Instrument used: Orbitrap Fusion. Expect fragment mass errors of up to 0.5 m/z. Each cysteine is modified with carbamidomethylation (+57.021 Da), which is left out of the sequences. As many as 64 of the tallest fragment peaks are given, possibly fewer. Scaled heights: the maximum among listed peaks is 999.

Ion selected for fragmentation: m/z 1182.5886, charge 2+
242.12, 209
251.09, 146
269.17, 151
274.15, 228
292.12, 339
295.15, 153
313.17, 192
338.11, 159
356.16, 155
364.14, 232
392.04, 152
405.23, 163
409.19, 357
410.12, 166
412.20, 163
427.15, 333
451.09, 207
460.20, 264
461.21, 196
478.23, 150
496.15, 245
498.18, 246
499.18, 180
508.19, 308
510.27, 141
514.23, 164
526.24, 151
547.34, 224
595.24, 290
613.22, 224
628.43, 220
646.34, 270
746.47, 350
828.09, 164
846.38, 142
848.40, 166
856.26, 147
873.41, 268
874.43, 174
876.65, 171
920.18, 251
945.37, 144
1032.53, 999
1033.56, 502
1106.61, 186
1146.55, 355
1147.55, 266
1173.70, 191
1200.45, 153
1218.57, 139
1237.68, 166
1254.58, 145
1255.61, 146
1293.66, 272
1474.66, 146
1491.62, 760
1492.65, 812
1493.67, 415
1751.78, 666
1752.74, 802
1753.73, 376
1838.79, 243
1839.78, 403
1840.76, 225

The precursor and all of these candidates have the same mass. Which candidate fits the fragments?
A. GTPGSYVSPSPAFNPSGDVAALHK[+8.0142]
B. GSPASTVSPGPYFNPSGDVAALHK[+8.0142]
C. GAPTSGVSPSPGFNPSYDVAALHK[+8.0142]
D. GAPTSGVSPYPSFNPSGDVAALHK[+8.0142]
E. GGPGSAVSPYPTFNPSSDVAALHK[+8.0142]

Choice E (GGPGSAVSPYPTFNPSSDVAALHK[+8.0142]). b and y ion matches: 6 for A, 6 for B, 4 for C, 4 for D and 22 for E.

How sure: very strong, 99%
Interpreted peaks:
* 292.12 = y2+
* 405.23 = y3+
* 547.34 = y5+
* 646.34 = y6+
* 848.40 = y8+
* 1032.53 = y10+
* 1146.55 = y11+
* 1293.66 = y12+
* 1491.62 = y14+
* 746.47 = y14++
* 828.09 = y15++
* 1751.78 = y16+
* 876.65 = y16++
* 1838.79 = y17+
* 920.18 = y17++
* 269.17 = b4+
* 356.16 = b5+
* 427.15 = b6+
* 526.24 = b7+
* 613.22 = b8+
* 873.41 = b10+
* 1218.57 = b13+
* 274.15 = y2-H2O+
* 628.43 = y6-H2O+
* 1474.66 = y14-NH3+
* 251.09 = b4-H2O+
* 338.11 = b5-H2O+
* 409.19 = b6-H2O+
* 508.19 = b7-H2O+
* 595.24 = b8-H2O+
* 1200.45 = b13-H2O+
* 498.18 = a7+
* 1173.70 = precursor-H2O++
* 874.43 = b10+ M+1
* 1033.56 = y10+ M+1
* 1147.55 = y11+ M+1
* 1492.65 = y14+ M+1
* 1752.74 = y16+ M+1